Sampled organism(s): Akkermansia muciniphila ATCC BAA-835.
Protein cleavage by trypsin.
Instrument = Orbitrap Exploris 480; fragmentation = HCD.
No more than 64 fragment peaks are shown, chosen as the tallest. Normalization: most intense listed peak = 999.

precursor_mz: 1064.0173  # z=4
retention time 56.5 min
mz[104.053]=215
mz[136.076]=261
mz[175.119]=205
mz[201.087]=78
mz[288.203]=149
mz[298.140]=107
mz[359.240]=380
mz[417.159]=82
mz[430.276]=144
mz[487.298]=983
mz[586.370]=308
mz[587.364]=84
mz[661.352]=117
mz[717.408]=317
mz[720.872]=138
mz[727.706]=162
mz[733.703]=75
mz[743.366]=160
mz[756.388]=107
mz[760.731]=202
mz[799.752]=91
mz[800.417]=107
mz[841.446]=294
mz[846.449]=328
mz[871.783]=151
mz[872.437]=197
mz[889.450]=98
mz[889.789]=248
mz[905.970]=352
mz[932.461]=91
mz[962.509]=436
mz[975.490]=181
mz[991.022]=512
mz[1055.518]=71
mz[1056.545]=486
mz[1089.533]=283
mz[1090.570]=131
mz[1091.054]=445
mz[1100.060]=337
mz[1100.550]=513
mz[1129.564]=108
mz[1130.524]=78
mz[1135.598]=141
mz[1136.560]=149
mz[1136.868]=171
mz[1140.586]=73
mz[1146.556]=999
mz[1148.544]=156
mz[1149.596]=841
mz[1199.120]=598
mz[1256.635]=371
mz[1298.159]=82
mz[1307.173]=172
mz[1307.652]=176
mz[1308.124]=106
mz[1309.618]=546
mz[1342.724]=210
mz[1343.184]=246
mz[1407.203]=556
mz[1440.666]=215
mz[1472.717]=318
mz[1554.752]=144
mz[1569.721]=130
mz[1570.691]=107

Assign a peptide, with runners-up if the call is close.
- SALREADEIDALRAGIELGMSVVDTAEMYGNEEMVGAAIR (99%)

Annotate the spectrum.
m/z 104.053: imm(M)
m/z 136.076: imm(Y)
m/z 175.119: y1
m/z 201.087: internal EA
m/z 288.203: y2
m/z 359.240: y3
m/z 417.159: internal DTAE
m/z 430.276: y4
m/z 487.298: y5
m/z 586.370: y6
m/z 717.408: y7
m/z 720.872: b13 2+
m/z 733.703: b21 3+
m/z 743.366: b7
m/z 756.388: b14 2+
m/z 799.752: b23 3+
m/z 841.446: b16 2+
m/z 846.449: y8
m/z 871.783: b25 3+
m/z 905.970: b17 2+
m/z 962.509: b18 2+
m/z 975.490: y9
m/z 991.022: b19 2+
m/z 1055.518: b30 3+
m/z 1056.545: b20 2+
m/z 1089.533: y10
m/z 1091.054: b21-H2O 2+
m/z 1100.060: b21 2+
m/z 1140.586: b22-H2O 2+
m/z 1146.556: y11
m/z 1149.596: b22 2+
m/z 1199.120: b23 2+
m/z 1256.635: b24 2+
m/z 1298.159: b25-H2O 2+
m/z 1307.173: b25 2+
m/z 1309.618: y12
m/z 1407.203: b27 2+
m/z 1440.666: y13
m/z 1472.717: b28 2+
m/z 1569.721: y14

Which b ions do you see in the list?
b7, b13, b14, b16, b17, b18, b19, b20, b21, b22, b23, b24, b25, b27, b28 and b30.

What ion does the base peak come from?
The annotation at m/z 1146.556 is y11, which stands for the last 11 residues (GNEEMVGAAIR), charge 1+.

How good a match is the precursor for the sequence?
The theoretical m/z is 1064.0185, which gives an error of -1.2 ppm.

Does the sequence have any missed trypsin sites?
Yes; the enzyme missed 2, after R4 and R13.